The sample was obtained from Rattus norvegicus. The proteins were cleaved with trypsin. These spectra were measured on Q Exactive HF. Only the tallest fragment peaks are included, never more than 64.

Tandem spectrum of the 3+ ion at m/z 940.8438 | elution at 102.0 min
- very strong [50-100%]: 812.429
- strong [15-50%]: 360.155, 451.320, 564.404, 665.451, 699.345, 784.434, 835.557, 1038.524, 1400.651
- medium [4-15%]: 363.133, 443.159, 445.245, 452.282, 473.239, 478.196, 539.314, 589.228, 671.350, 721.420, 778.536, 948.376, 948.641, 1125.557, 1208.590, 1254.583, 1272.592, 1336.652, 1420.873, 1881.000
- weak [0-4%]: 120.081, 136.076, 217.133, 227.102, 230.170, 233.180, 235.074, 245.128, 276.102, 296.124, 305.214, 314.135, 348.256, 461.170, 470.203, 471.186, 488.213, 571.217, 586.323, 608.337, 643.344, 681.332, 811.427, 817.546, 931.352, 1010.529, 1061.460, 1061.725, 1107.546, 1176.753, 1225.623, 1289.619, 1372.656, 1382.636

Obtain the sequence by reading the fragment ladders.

From precursor m/z 940.8438 and charge 3+, the neutral mass comes to 2819.510 Da.

Stepping through the y ions from the C-terminus, beginning from water plus a proton (19.018):
y1 451.320: +432.302 = K(+304.21)
y2 564.404: +113.084 = L/I
y3 665.451: +101.047 = T
y4 778.536: +113.085 = L/I
y5 835.557: +57.021 = G
y6 948.641: +113.084 = L/I
y7 1061.725: +113.084 = L/I
y8 1176.753: +115.028 = D
y10 1420.873: +244.120 = possibly F + P, or L/I + M
Last y ion to MH+: 1399.64 = a gap (residues unknown)

b series, reading in from the N-terminus, initial value a proton (1.007):
b1 452.282: +451.275 = F with the terminal +304.21
b2 539.314: +87.032 = S
b3 699.345: +160.031 = C(+57.02)
b4 812.429: +113.084 = L/I
b6 1038.524: +226.095 = possibly E + P
b7 1125.557: +87.033 = S
b8 1272.592: +147.035 = M(+15.99)
b9 1400.651: +128.059 = Q

These singly charged ions give only part of the sequence: (tmtpro)-FSC(cam)L[226.095]SM(ox)Q[244.120]DLLGLTLK(tmtpro). L is written for L/I.

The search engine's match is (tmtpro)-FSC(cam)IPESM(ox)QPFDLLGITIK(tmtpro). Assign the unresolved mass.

Gap 226.095 -> PE (226.095)
Gap 244.120 -> PF (244.121)
The peptide's calculated mass is 2819.510 Da.

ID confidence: 99%
Annotation:
| m/z | ion |
|---|---|
| 120.08 | immonium F |
| 217.13 | int. PF-CO |
| 227.10 | int. PE |
| 235.07 | int. SM(ox) |
| 245.13 | int. PF |
| 276.10 | int. M(ox)Q |
| 296.12 | int. PES-H2O |
| 305.21 | whole tag |
| 314.14 | int. PES |
| 360.16 | int. PFD |
| 363.13 | int. SM(ox)Q |
| 451.32 | y1 |
| 452.28 | b1 |
| 461.17 | int. PESM(ox) |
| 473.24 | int. PFDL |
| 488.21 | int. QPFD |
| 539.31 | b2 |
| 564.40 | y2 |
| 586.32 | int. PFDLL |
| 589.23 | int. PESM(ox)Q |
| 643.34 | int. PFDLLG |
| 665.45 | y3 |
| 671.35 | a3 |
| 681.33 | b3-H2O |
| 699.35 | b3 |
| 778.54 | y4 |
| 784.43 | a4 |
| 812.43 | b4 |
| 817.55 | y5-H2O |
| 835.56 | y5 |
| 948.64 | y6 |
| 1010.53 | a6 |
| 1038.52 | b6 |
| 1061.73 | y7 |
| 1107.55 | b7-H2O |
| 1125.56 | b7 |
| 1176.75 | y8 |
| 1208.59 | b8-CH4SO |
| 1254.58 | b8-H2O |
| 1272.59 | b8 |
| 1336.65 | b9-CH4SO |
| 1372.66 | a9 |
| 1382.64 | b9-H2O |
| 1400.65 | b9 |
| 1420.87 | y10 |